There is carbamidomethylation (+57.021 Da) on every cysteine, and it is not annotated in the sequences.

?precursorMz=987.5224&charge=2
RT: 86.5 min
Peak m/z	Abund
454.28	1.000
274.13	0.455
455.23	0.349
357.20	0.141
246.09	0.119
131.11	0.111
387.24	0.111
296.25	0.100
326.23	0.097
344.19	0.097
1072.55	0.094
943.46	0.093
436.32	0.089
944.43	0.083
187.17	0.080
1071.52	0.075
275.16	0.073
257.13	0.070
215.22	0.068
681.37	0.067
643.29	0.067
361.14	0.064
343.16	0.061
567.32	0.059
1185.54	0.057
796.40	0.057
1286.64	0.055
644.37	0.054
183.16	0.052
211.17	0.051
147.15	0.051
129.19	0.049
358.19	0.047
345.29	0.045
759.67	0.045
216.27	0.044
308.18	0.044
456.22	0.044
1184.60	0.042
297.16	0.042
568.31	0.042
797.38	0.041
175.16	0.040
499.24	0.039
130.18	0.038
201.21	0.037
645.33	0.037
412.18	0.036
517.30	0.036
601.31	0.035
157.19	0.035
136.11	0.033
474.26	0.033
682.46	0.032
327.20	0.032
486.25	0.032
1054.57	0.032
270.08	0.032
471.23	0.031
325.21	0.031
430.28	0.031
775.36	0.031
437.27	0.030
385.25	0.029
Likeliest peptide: LCLSSQTLQFDNLPPLK
How sure: 99%
Lower-ranked matches: none close
Modified residues: only the fixed ones
Chemical formula: C88H144N22O27S
Organism: Salmonella phage
Observed mass: 1973.030 Da
Order not shown by the fragments: L1-C2, S5-Q6, P15-L16
Identified fragments:
147.15,y1
246.09,a2
274.13,b2
357.20,y3
358.19,y3 M+1
387.24,b3
436.32,y4-H2O
454.28,y4
455.23,y4 M+1
474.26,b4
567.32,y5
643.29,y11²⁺
681.37,y6
682.46,y6 M+1
796.40,y7
943.46,y8
1054.57,y9-NH3
1071.52,y9
1184.60,y10

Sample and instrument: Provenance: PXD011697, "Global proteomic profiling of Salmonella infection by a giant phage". Sample origin: Salmonella phage SPN3US. The sample: material: cells; medium: M9CA medium with glucose. Enzymatic digestion was performed using trypsin. Tandem mass spectra were obtained on Orbitrap Fusion Lumos. Fragment tolerance: 0.5 m/z.